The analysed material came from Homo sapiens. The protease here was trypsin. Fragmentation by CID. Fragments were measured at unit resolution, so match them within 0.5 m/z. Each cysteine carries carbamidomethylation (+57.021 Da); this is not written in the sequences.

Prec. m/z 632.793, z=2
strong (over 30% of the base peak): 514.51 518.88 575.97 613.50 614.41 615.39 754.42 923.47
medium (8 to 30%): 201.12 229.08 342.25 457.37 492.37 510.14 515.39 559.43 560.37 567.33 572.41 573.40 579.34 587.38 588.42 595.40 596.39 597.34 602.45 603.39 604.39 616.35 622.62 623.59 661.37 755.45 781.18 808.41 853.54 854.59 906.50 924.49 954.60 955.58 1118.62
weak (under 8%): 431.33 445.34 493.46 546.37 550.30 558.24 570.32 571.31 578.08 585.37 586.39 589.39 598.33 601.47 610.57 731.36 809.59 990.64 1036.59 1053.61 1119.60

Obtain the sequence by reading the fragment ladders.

The 2+ precursor ion, m/z 632.793, has neutral mass 1263.571 Da.

The y ions, taken from the C-terminus, build up from water plus a proton (19.018):
y(n) 431.33: +412.31 = a gap that this step does not resolve
y(n) 546.37: +115.04 = D
y(n) 661.37: +115.00 = D
y(n) 808.41: +147.04 = F
y(n) 923.47: +115.06 = D
y(n) 1036.59: +113.12 = L/I
From the last y ion to the whole peptide (MH+): 227.99 = a gap consistent with D + L/I, or E + V, or M + P, or N + N

From the N-terminus, the b series, with one proton (1.007) as its origin:
b2 229.08: +228.07 = a gap consistent with D + L/I, or E + V, or M + P, or N + N
b3 342.25: +113.17 = L/I
b4 457.37: +115.12 = D
b5 604.39: +147.02 = F
b(n) 990.64: +386.25 = a gap that this step does not resolve
b(n) 1118.62: +127.98 = K/Q
From the final b ion to the whole peptide (MH+ minus water): 127.95 = K/Q

Across the two ladders, b 990.64 to the complement of y 431.33: 156.38 = R

These singly charged ions give only part of the sequence: (228.07 Da)LDFDDR(K/Q)(K/Q). Leu and Ile weigh the same, so both are written L.

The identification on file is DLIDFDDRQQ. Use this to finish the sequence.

Gap 228.07 -> DL (228.111)
Calculated mass 1263.573 Da; observed 1263.571 Da.

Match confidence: 0.99
Peak annotations:
y7 923.47
y8^2 518.88
y7 isotope 924.49
y5 661.37
y6 808.41
b5 604.39
b2 229.08
b9 1118.62
b3 342.25
b4 457.37
a2 201.12
b8 990.64
y6 isotope 809.59
y3 431.33
y4 546.37
b9 isotope 1119.60
y8 1036.59